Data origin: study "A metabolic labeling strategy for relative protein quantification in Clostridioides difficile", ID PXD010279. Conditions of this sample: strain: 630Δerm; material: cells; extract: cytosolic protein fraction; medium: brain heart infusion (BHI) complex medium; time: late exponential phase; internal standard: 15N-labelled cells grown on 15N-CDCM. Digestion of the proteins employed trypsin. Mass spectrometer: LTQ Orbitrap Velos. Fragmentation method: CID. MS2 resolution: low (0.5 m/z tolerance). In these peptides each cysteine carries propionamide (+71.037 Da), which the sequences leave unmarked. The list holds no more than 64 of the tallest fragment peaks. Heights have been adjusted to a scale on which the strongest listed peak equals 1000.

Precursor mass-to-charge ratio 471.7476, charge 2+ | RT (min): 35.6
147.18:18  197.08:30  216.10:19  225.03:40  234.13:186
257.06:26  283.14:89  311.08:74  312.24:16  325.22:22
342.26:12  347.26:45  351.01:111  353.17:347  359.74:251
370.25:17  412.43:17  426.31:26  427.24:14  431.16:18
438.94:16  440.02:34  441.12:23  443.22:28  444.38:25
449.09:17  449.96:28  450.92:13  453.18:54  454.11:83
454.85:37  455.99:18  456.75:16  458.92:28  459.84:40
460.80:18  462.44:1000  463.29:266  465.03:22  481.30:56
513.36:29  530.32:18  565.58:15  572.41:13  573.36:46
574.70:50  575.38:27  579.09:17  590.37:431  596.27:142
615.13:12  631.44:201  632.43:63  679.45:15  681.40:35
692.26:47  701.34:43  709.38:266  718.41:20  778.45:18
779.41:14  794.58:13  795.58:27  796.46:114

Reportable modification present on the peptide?
Yes, this peptide carries cyclisation to pyroglutamate on the N-terminus.

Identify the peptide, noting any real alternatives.
[Gln->pyro-Glu]-QIQQDISK
Confidence: 0.99

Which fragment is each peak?
590.37 y5; 353.17 b3; 709.38 b6; 359.74 y6^2; 234.13 y2; 596.27 b5; 796.46 b7; 481.30 b4; 692.26 b6-NH3; 573.36 y5-NH3; 347.26 y3; 701.34 y6-NH3; 225.03 b2; 681.40 a6; 197.08 a2; 325.22 a3

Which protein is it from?
ABC-type transport system, oligopeptide-family solute-binding protein (appA, Q183A6), residues 469 to 476.

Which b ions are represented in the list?
b2, b3, b4, b5, b6 and b7.

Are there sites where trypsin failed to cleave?
It has none.

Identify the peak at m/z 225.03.
That peak, m/z 225.03, is b2: the first 2 residues (QI), charge 1+.